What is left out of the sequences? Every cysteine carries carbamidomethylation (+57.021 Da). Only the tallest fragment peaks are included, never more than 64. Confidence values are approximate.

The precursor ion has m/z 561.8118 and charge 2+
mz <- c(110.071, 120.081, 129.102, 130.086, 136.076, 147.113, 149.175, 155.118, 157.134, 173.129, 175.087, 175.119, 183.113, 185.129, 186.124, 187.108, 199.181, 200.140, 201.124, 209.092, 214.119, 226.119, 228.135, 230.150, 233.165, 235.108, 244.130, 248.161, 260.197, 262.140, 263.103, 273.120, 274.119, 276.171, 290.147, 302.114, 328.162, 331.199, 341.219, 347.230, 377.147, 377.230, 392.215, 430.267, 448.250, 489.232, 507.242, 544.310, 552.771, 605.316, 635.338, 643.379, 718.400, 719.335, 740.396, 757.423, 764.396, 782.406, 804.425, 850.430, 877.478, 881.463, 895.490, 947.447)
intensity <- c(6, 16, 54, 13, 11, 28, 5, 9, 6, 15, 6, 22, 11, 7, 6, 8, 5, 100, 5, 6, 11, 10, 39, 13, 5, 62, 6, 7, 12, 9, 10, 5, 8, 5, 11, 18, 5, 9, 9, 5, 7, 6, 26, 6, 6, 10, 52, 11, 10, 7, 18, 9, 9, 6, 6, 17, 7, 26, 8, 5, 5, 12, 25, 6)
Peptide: NIIFKDGSTK, very strong, 99%
Mods: none
Molecular formula: C50H83N13O16
Mass error: +0.9 ppm
Explained intensity: 52%
Bonds covered: 7 of 9
Protein: Rubredoxin (bcd, D5RDA0)
Protein's organism: Fusobacterium nucleatum
Neutral mass: 1121.609 Da
Residues the ladder does not order: N1-I2, G7-S8
Assigned peaks: 147.113 is y1+; 248.161 is y2+; 392.215 is y4+; 507.242 is y5+; 635.338 is y6+; 782.406 is y7+; 895.490 is y8+; 448.250 is y8++; 228.135 is b2+; 341.219 is b3+; 129.102 is y1-H2O+; 130.086 is y1-NH3+; 230.150 is y2-H2O+; 489.232 is y5-H2O+; 764.396 is y7-H2O+; 877.478 is y8-H2O+; 200.140 is a2+; 244.130 is int KD; 276.171 is int FK; 120.081 is imm(F)

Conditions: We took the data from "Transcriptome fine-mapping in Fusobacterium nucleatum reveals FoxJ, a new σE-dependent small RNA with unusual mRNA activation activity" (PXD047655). Source organism: Fusobacterium nucleatum subsp. nucleatum ATCC 23726. Cleaved with trypsin. The fragmentation method was HCD, and the measurements were made on Orbitrap Fusion.